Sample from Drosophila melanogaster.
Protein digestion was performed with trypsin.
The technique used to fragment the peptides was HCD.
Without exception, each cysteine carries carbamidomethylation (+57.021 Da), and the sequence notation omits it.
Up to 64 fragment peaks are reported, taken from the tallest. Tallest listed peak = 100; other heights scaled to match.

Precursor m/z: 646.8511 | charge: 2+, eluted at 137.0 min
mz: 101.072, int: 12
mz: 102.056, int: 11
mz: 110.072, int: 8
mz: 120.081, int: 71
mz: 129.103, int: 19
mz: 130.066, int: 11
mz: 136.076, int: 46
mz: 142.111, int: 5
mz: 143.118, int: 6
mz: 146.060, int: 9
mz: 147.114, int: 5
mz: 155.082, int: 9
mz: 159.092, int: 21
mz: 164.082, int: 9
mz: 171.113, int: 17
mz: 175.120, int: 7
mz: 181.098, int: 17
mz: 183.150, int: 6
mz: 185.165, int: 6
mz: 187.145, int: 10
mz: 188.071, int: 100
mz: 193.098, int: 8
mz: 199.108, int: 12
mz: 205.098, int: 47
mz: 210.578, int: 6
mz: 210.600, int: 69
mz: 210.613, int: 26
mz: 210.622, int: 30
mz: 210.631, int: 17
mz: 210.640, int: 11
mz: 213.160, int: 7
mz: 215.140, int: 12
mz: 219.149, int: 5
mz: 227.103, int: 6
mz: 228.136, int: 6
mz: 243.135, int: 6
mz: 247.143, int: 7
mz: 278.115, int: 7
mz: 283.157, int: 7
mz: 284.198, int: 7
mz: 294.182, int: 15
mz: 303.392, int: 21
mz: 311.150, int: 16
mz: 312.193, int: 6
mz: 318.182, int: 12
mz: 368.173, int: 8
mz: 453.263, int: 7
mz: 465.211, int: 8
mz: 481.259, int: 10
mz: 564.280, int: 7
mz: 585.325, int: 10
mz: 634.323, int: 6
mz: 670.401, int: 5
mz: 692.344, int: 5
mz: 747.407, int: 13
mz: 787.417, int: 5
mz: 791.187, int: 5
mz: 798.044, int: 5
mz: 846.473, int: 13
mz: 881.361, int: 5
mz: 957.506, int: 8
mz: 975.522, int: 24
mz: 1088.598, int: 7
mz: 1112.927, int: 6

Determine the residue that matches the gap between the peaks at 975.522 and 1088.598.
Gap 113.076: leucine or isoleucine (L/I), residue mass 113.084.

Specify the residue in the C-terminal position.
Tryptophan, written W.

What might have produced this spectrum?
GYGIKDIVEIW
Assignment confidence: 99%
Close rivals: -

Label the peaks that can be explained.
102.056  imm(E)
136.076  imm(Y)
159.092  imm(W)
193.098  a2
205.098  y1
278.115  b3
318.182  y2
634.323  b6
747.407  b7
846.473  b8
957.506  b9-H2O
975.522  b9
1088.598  b10

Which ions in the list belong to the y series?
y1 and y2.

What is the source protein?
GEO11136p1 (Dmel\CG34026, Q2PE22), residues 105 to 115.